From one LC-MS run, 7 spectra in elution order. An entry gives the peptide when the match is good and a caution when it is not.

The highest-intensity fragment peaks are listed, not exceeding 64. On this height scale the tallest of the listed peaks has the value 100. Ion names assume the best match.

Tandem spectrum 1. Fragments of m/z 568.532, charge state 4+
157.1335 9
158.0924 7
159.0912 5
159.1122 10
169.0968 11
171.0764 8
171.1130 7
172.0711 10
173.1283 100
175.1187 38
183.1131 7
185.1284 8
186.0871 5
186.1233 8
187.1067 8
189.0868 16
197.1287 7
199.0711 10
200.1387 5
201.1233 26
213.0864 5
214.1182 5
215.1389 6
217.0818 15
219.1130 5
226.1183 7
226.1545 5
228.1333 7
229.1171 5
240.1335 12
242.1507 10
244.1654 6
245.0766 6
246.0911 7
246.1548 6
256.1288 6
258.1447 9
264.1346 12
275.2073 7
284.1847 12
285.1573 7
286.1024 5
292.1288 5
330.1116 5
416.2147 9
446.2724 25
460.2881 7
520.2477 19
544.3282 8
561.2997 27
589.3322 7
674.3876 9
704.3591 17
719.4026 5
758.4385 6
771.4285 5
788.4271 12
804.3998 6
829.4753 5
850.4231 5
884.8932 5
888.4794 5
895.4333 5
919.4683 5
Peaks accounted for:
m/z 275.2073: y(2)
m/z 460.2881: y(4)
m/z 589.3322: y(5)
m/z 704.3591: y(6)
m/z 888.4794: y(8)
m/z 201.1233: b(2)
m/z 258.1447: b(3)
m/z 183.1131: b(2)-H2O
m/z 240.1335: b(3)-H2O
m/z 173.1283: a(2)
m/z 242.1507: LGA internal
Best hit: SLGALAM[+15.9949]VHAENGDAIDEGQKK isolated at M+1
Probability: 0.80
Competing matches: SLGALAM[+15.9949]VHAEN[+0.9840]GDAIDEGQKK (prob. 0.05)

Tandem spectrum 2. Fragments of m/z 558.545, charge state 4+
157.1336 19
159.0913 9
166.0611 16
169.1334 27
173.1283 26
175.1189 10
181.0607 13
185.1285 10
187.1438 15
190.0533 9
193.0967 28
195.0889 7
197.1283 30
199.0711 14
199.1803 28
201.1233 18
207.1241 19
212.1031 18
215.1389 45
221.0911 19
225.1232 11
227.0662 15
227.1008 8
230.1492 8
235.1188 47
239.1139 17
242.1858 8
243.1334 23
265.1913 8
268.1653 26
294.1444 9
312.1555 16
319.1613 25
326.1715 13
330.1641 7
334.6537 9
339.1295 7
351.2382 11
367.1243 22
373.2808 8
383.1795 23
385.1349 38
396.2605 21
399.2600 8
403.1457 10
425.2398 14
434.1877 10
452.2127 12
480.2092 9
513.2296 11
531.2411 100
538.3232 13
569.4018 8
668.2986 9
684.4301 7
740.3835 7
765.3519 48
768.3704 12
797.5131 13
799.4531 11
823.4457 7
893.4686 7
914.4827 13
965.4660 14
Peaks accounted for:
m/z 319.1613: y(3)
m/z 434.1877: y(4)
m/z 531.2411: y(5)
m/z 668.2986: y(6)
m/z 334.6537: y(6)^2
m/z 765.3519: y(7)
m/z 383.1795: y(7)^2
m/z 965.4660: y(9)
m/z 403.1457: b(4)
m/z 513.2296: y(5)-H2O
m/z 227.0662: b(2)-H2O
m/z 385.1349: b(4)-H2O
m/z 893.4686: b(9)-H2O
m/z 268.1653: PVA internal
m/z 312.1555: ELS-H2O internal
m/z 330.1641: ELS internal
m/z 396.2605: KPVA internal
Best hit: EN[+0.9840]GTLKPVAIELSLPHPDGDK
Probability: 0.85
Competing matches: none
Modified residues: deamidation on N2; Chemical formula: C98H159N25O34; Explained intensity: 35%

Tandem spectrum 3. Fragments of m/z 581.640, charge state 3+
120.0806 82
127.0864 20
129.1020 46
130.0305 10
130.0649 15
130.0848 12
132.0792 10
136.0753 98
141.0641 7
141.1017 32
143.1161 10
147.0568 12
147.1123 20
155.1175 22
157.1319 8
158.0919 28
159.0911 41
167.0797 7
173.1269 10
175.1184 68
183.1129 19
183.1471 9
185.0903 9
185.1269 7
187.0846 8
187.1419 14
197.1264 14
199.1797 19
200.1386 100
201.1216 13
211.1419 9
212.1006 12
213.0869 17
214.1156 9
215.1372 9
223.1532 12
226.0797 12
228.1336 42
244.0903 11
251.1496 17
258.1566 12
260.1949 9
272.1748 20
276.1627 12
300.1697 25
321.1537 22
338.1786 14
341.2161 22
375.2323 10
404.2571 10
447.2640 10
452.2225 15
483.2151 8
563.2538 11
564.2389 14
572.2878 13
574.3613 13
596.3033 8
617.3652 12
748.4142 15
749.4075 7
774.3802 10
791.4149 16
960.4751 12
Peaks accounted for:
m/z 175.1184: y(1)
m/z 276.1627: y(2)
m/z 574.3613: y(4)
m/z 791.4149: y(6)
m/z 228.1336: b(2)
m/z 341.2161: b(3)
m/z 158.0919: y(1)-NH3
m/z 258.1566: y(2)-H2O
m/z 774.3802: y(6)-NH3
m/z 200.1386: a(2)
m/z 159.0911: imm W
Best hit: NILWVNPDC[+57.0215]GLK[+57.0215]TR
Probability: 0.30
Competing matches: none

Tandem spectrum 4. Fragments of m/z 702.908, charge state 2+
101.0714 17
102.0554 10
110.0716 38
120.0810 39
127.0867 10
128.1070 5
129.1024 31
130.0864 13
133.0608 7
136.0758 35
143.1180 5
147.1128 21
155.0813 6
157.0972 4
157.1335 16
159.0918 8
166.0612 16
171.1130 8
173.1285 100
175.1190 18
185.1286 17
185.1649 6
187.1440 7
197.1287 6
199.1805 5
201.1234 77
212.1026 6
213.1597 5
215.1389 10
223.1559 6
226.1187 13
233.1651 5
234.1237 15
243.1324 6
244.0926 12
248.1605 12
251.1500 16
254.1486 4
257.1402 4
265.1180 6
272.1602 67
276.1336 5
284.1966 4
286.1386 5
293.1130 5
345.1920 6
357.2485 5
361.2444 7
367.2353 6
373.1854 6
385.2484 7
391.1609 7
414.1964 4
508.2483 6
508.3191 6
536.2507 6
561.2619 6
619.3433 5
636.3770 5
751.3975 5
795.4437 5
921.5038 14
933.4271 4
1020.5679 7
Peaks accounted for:
m/z 147.1128: y(1)
m/z 248.1605: y(2)
m/z 361.2444: y(3)
m/z 636.3770: y(5)
m/z 751.3975: y(6)
m/z 921.5038: y(8)
m/z 1020.5679: y(9)
m/z 201.1234: b(2)
m/z 272.1602: b(3)
m/z 385.2484: b(4)
m/z 129.1024: y(1)-H2O
m/z 130.0864: y(1)-NH3
m/z 619.3433: y(5)-NH3
m/z 254.1486: b(3)-H2O
m/z 367.2353: b(4)-H2O
m/z 173.1285: a(2)
m/z 357.2485: a(4)
m/z 143.1180: VA-CO internal
m/z 157.0972: VG internal
m/z 157.1335: AL-CO internal
m/z 171.1130: VA internal
m/z 185.1286: AL internal
m/z 185.1649: LV-CO internal
m/z 187.1440: IT-CO internal
m/z 197.1287: IT-H2O internal
m/z 213.1597: LV internal
m/z 215.1389: IT internal
m/z 244.0926: DQ internal
m/z 276.1336: QF internal
m/z 284.1966: VAL internal
m/z 286.1386: GLD internal
m/z 391.1609: DQF internal
m/z 414.1964: GLDQ internal
m/z 101.0714: imm Q
m/z 120.0810: imm F
Best hit: TVALVGLDQFITK
Probability: 0.99
Competing matches: none
Modified residues: none; Chemical formula: C65H109N15O19; Explained intensity: 66%

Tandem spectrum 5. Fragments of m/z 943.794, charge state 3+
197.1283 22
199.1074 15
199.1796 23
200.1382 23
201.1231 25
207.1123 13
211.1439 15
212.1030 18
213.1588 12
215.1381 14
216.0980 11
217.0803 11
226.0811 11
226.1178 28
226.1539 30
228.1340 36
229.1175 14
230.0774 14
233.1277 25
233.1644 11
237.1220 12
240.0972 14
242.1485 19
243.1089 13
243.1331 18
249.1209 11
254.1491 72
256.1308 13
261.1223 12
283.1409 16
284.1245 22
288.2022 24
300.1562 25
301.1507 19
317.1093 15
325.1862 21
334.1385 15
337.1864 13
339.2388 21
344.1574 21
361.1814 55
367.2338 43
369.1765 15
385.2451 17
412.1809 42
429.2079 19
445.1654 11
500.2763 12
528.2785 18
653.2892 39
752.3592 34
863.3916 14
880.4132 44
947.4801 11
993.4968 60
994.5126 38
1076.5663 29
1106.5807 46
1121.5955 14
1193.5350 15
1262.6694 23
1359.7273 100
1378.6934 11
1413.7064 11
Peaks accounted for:
m/z 361.1814: y(3)
m/z 653.2892: y(5)
m/z 752.3592: y(6)
m/z 880.4132: y(7)
m/z 993.4968: y(8)
m/z 1106.5807: y(9)
m/z 1262.6694: y(11)
m/z 1359.7273: y(12)
m/z 301.1507: b(2)
m/z 429.2079: b(3)
m/z 528.2785: b(4)
m/z 344.1574: y(3)-NH3
m/z 863.3916: y(7)-NH3
m/z 283.1409: b(2)-H2O
m/z 284.1245: b(2)-NH3
m/z 412.1809: b(3)-NH3
m/z 256.1308: b(4)-NH3^2
m/z 254.1491: PGV internal
m/z 317.1093: SDN internal
m/z 367.2338: PGVL internal
m/z 445.1654: SDNQ internal
Best hit: K[+43.0058]EQVFSTYSDNQPGVLIQVYEGER
Probability: 0.40
Competing matches: none

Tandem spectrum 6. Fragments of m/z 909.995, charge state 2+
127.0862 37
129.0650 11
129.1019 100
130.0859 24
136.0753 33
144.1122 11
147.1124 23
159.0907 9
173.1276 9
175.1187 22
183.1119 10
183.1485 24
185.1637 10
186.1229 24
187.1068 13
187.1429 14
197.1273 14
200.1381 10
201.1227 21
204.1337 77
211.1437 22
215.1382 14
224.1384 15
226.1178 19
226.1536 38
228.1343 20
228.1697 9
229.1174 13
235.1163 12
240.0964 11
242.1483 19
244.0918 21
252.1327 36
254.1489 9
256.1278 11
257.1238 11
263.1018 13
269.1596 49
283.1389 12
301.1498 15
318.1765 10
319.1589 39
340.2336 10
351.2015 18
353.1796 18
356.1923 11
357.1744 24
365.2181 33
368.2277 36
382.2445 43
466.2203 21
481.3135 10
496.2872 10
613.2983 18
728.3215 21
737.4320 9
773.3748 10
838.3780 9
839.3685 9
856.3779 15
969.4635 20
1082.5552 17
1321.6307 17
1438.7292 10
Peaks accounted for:
m/z 147.1124: y(1)
m/z 204.1337: y(2)
m/z 318.1765: y(3)
m/z 211.1437: b(2)
m/z 382.2445: b(3)
m/z 481.3135: b(4)
m/z 129.1019: y(1)-H2O
m/z 130.0859: y(1)-NH3
m/z 186.1229: y(2)-H2O
m/z 187.1068: y(2)-NH3
m/z 301.1498: y(3)-NH3
m/z 838.3780: y(7)-NH3
m/z 1321.6307: y(11)-NH3
m/z 365.2181: b(3)-NH3
m/z 183.1485: a(2)
m/z 357.1744: VQE internal
m/z 368.2277: PK[+43.0058]V internal
m/z 496.2872: PK[+43.0058]VQ internal
Best hit: IPK[+43.0058]VQELLQDFFNGK
Probability: 0.20
Competing matches: [+43.0058]-IPKVQELLQDFFNGK (prob. 0.15)

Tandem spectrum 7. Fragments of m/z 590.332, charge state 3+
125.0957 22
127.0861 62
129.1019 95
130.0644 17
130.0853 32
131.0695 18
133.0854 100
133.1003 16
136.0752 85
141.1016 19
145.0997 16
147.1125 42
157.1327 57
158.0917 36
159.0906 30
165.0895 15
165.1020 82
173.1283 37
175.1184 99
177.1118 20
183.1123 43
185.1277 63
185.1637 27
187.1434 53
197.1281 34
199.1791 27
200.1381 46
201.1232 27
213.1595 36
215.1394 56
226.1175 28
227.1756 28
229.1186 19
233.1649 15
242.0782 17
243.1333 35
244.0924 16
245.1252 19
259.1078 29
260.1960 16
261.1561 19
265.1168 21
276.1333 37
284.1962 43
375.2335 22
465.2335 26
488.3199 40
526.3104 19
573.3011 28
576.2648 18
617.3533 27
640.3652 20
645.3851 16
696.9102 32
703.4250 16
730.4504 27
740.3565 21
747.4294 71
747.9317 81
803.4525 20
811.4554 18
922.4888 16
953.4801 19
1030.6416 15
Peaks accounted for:
m/z 175.1184: y(1)
m/z 375.2335: y(3)
m/z 488.3199: y(4)
m/z 617.3533: y(5)
m/z 730.4504: y(6)
m/z 640.3652: y(11)^2
m/z 696.9102: y(12)^2
m/z 747.4294: y(13)^2
m/z 811.4554: y(14)^2
m/z 276.1333: b(2)
m/z 740.3565: b(6)
m/z 158.0917: y(1)-NH3
m/z 245.1252: y(2)-NH3
m/z 259.1078: b(2)-NH3
m/z 465.2335: TLID[+21.9819] internal
m/z 747.9317: y(13)^2 M+1
Best hit: FQTLIDLSVIEILSR, carrying a sodium ion in place of a proton (+21.982 Da) at an undetermined site
Probability: 0.90
Competing matches: none

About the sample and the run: Proteolysis was carried out with trypsin. Peptide fragmentation: HCD.